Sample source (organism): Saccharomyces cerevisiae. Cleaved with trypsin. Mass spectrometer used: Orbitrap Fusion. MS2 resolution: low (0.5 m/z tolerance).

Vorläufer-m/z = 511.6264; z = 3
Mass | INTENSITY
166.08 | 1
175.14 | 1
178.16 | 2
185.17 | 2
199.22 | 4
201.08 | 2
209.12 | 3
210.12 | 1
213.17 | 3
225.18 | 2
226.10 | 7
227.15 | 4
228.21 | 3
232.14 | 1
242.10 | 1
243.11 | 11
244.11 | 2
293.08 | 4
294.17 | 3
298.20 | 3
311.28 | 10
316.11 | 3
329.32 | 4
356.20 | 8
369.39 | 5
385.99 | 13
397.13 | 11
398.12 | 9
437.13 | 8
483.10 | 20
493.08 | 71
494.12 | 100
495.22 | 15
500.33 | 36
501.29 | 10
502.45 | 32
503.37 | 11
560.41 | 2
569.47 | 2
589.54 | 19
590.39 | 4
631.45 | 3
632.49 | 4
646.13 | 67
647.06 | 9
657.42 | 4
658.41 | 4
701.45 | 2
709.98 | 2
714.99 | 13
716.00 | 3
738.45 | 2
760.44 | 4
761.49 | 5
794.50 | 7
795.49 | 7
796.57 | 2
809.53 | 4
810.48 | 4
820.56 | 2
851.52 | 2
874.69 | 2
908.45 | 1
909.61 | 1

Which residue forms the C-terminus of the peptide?
R (arginine).

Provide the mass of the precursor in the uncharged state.
It comes to 1531.857 Da, via (m/z − 1.00728) × 3.

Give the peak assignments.
738.45	y7
851.52	y8
483.10	y9(2+)
589.54	y11(2+)
646.13	y12(2+)
709.98	y13(2+)
243.11	b2
356.20	b3
569.47	b5
795.49	b7
226.10	b2-NH3
796.57	b7 M+1

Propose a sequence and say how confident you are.
#1 NQLNVILAANLHGR, probability 99%

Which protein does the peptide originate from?
rRNA biogenesis protein RRP5 (RRP5, Q05022), residues 908 to 921.

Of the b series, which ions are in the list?
b2, b3, b5 and b7.